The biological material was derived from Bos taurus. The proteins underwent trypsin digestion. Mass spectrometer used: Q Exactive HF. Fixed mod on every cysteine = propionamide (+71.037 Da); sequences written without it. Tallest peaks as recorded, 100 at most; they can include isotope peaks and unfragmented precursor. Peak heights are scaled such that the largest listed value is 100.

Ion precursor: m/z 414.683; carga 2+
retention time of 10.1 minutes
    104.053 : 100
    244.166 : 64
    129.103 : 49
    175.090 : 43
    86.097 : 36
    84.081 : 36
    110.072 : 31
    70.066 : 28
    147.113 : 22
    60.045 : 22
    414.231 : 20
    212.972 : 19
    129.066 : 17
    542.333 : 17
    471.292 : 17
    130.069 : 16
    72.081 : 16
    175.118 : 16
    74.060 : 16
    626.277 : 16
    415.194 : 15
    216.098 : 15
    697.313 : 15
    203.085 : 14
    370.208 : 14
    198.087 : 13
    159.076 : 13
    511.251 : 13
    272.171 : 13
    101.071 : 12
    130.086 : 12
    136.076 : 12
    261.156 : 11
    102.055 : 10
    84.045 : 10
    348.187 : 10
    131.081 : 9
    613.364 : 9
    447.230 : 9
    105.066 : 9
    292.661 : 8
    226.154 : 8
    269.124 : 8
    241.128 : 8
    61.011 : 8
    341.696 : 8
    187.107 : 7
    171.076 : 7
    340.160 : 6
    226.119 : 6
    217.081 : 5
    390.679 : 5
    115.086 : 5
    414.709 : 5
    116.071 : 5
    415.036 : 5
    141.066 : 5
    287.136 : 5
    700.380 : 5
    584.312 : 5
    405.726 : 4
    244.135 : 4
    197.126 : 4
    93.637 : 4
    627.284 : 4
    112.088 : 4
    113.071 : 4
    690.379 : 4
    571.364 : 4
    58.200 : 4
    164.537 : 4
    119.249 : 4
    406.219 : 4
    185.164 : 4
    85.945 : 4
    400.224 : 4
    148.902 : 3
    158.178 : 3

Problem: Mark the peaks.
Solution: 147.113 = y1, 261.156 = y2, 348.187 = y3, 511.251 = y4, 626.277 = y5, 697.313 = y6, 203.085 = b2, 129.103 = y1-H2O, 130.086 = y1-NH3, 340.160 = y6-H2O(2+), 175.090 = a2, 60.045 = immonium S, 84.081 = immonium K-NH3, 104.053 = immonium M, 136.076 = immonium Y, 627.284 = y5 iso1

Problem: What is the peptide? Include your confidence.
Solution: {"MADYSNK": "high, 99%"}

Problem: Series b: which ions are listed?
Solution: b2.

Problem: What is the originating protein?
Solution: Pyruvate dehydrogenase phosphatase regulatory subunit, mitochondrial (PDPR, O46504), residues 100 to 106.

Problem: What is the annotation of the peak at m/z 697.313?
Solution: It is y6 at m/z 697.313: the last 6 residues (ADYSNK), charge 1+.